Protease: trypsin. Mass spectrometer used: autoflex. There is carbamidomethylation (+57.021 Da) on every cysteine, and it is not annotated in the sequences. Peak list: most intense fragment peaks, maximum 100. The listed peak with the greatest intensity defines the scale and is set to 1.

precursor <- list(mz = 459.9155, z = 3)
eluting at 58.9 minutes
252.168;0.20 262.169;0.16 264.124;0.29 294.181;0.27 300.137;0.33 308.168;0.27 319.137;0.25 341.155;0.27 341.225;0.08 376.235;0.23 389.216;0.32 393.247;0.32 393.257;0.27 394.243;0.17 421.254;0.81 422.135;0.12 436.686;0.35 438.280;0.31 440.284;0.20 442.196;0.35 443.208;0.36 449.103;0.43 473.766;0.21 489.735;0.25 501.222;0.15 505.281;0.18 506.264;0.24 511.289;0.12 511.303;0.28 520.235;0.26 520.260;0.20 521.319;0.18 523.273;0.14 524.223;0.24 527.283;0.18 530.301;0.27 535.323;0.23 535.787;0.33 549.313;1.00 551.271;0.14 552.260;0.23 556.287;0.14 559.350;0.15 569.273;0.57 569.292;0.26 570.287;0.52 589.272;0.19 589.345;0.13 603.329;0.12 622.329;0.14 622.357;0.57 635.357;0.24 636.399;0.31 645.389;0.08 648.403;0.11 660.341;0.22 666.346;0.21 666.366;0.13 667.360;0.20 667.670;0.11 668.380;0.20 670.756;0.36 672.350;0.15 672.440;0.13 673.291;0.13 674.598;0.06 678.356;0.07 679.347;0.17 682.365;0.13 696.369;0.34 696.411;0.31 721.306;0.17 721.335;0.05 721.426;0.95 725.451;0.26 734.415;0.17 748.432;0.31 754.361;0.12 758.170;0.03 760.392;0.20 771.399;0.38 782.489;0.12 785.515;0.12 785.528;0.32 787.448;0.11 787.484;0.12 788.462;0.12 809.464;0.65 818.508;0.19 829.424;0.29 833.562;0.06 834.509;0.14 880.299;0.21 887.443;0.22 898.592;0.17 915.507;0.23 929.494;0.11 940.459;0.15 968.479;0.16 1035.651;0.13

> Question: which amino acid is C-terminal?
H, histidine.

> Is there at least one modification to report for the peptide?
No.

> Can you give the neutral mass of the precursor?
It comes to 1376.725 Da, via (m/z − 1.00728) × 3.

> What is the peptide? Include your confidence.
HGILQFLHIYH
Confidence: 99%

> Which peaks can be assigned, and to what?
  308.17 b3
  319.14 y2
  389.22 internal-LQF
  393.26 a4
  421.25 b4
  473.77 b8++
  511.30 internal-FLHI
  521.32 a5
  527.28 y8-NH3++
  530.30 b9++
  535.79 y8++
  549.31 b5
  551.27 y4-H2O
  569.29 y4
  603.33 b10-NH3++
  668.38 a6
  678.36 b6-H2O
  679.35 b6-NH3
  682.37 y5
  696.37 b6
  809.46 b7
  829.42 y6
  929.49 b8-NH3
  940.46 y7-NH3

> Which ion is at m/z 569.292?
m/z 569.292 is due to y4, that is, the last 4 residues (HIYH), charge 1+.